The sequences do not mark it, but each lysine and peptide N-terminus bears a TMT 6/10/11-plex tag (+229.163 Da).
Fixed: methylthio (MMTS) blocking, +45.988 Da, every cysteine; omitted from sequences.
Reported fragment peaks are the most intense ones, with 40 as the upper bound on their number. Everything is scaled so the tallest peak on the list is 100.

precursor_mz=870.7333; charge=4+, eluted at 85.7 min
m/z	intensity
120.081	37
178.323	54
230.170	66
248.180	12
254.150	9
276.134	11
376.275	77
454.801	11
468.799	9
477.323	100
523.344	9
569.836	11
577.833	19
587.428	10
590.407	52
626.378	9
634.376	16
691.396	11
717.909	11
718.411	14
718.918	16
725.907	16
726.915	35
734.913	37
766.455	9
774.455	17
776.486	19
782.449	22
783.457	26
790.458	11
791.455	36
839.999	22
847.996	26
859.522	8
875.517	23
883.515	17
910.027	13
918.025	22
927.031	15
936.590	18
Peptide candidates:
1. KYSVW[Dioxidation]IGGSILASLSTFQQM[Oxidation]WITK (highly likely, 90%)
Molecular formula: C153[13C]12H258N33[15N]3O43S | Calculated monoisotopic mass: 3478.9143 Da | Error: -2.9 ppm | Cleavages seen: 14 of 23 | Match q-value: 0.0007 | Organism: Mus musculus | Precursor neutral mass: 3478.904 Da
Matched peaks: 120.081 = imm(F), 230.170 = whole tag, 276.134 = int FQ, 376.275 = y1, 468.799 = b4^2, 477.323 = y2, 577.833 = b5^2, 587.428 = b1, 590.407 = y3, 634.376 = b6^2, 691.396 = b8^2, 725.907 = b9-H2O^2, 734.913 = b9^2, 776.486 = y4, 782.449 = b10-H2O^2, 791.455 = b10^2, 847.996 = b11^2, 859.522 = y5-CH4SO, 883.515 = b12^2, 918.025 = b13-H2O^2, 927.031 = b13^2, 936.590 = b4

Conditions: The sample was prepared from Mus musculus. The sample: strain: C57BL/6J; material: quadriceps muscle; extract: TiO2 phosphopeptide enrichment (acetyl-lysine flow-through); sex: female; mixed groups: young, aged, aged + Corylin, pooled reference. Enzyme used for proteolysis: trypsin. Measured on Orbitrap Fusion Lumos.